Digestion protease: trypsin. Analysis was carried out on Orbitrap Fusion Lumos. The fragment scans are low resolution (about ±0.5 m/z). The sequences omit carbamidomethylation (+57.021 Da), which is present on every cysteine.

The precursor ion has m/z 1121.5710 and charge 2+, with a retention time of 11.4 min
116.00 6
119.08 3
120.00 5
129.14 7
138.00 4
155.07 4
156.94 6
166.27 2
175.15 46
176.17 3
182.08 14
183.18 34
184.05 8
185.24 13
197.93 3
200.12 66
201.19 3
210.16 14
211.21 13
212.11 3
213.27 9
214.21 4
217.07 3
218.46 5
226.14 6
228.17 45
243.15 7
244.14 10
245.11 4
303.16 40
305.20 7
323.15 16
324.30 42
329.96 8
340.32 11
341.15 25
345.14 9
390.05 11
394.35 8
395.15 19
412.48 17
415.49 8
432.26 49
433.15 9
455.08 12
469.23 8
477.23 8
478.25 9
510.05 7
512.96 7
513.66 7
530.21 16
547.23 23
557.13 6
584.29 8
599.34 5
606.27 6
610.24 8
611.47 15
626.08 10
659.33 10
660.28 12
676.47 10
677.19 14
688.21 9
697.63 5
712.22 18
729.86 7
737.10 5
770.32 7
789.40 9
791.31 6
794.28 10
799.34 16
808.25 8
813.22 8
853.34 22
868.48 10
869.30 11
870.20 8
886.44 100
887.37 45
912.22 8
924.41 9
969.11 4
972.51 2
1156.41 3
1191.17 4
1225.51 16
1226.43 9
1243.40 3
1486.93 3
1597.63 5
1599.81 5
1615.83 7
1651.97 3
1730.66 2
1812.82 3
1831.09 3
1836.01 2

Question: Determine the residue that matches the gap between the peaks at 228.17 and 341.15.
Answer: Measured gap 112.98 versus residue mass 113.08: a match to leucine or isoleucine (L/I).

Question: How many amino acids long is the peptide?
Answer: Length: 19 residues.

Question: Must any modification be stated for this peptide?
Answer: No.

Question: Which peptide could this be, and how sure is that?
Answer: QVLATDQNFPLEPIEDEKR
Confidence: 0.99

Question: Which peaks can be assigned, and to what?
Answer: 175.15 is y_1, 303.16 is y_2, 432.26 is y_3, 547.23 is y_4, 676.47 is y_5, 789.40 is y_6, 886.44 is y_7, 1225.51 is y_10, 228.17 is b_2, 341.15 is b_3, 530.21 is y_4-NH3, 659.33 is y_5-NH3, 868.48 is y_7-H2O, 1812.82 is y_15-H2O, 210.16 is b_2-H2O, 323.15 is b_3-H2O, 324.30 is b_3-NH3, 394.35 is b_4-H2O, 395.15 is b_4-NH3, 610.24 is b_6-H2O, 853.34 is b_8-NH3, 200.12 is a_2, 120.00 is F immonium, 433.15 is y_3 13C, 887.37 is y_7 13C, 1226.43 is y_10 13C

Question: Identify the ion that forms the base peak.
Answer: The ion y_7 accounts for m/z 886.44: the last 7 residues (PIEDEKR), charge 1+.

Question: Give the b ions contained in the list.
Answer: b2 and b3.

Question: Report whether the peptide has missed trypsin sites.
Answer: After K18; 1 in total.

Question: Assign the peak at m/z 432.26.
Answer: m/z 432.26 is assigned as y_3, that is, the last 3 residues (EKR), charge 1+.